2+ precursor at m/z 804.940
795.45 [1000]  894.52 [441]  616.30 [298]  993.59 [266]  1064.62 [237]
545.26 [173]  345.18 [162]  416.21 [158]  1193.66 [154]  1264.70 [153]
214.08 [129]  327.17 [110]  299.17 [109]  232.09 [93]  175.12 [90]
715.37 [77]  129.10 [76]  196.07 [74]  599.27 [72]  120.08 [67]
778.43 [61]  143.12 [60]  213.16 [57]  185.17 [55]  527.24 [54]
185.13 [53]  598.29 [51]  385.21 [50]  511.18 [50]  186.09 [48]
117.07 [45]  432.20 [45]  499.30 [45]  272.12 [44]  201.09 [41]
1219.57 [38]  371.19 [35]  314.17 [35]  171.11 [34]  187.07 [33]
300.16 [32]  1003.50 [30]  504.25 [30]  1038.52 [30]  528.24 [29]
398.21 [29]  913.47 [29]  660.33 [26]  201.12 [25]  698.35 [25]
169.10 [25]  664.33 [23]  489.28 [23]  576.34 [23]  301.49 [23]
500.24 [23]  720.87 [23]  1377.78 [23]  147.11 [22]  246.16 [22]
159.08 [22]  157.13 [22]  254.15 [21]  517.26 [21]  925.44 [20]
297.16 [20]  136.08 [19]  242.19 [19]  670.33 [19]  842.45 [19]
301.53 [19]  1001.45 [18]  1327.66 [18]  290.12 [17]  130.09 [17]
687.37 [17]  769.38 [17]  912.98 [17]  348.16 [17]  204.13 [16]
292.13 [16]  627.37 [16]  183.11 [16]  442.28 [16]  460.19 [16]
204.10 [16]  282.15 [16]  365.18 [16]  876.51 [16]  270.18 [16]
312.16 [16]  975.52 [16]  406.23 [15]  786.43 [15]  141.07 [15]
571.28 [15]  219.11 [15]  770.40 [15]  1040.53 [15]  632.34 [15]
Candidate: [Carbamidomethyl]-SSLAEAVVPAQGPVAR (70%) / anything else (30%)
Measured neutral mass: 1607.865 Da
Labelled peaks:
- 117.07: a1
- 143.12: AV-28 internal
- 157.13: LA-28 internal
- 169.10: PA internal
- 171.11: AV internal
- 175.12: y1
- 183.11: SL-18 internal
- 185.13: LA internal
- 186.09: QG internal
- 201.09: AE internal
- 201.12: SL internal
- 204.10: a2
- 214.08: b2-18
- 232.09: b2
- 246.16: y2
- 254.15: GPV internal
- 270.18: AVV internal
- 272.12: AEA internal
- 282.15: EAV-18 internal
- 297.16: PAQ internal
- 300.16: EAV internal
- 314.17: LAE internal
- 327.17: b3-18
- 345.18: b3
- 371.19: AEAV internal
- 385.21: LAEA internal
- 398.21: b4-18
- 416.21: b4
- 442.28: y4
- 499.30: y5
- 517.26: a5
- 527.24: b5-18
- 545.26: b5
- 598.29: b6-18
- 616.30: b6
- 687.37: a7
- 715.37: b7
- 778.43: y8-17
- 795.45: y8
- 894.52: y9
- 993.59: y10
- 1064.62: y11
- 1193.66: y12
- 1264.70: y13
- 1377.78: y14

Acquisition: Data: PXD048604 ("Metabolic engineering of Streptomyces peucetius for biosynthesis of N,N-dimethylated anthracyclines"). Biological source: Streptomyces peucetius subsp. caesius. The protein sample was treated with trypsin for digestion. Data were collected with HCD fragmentation on Q Exactive HF.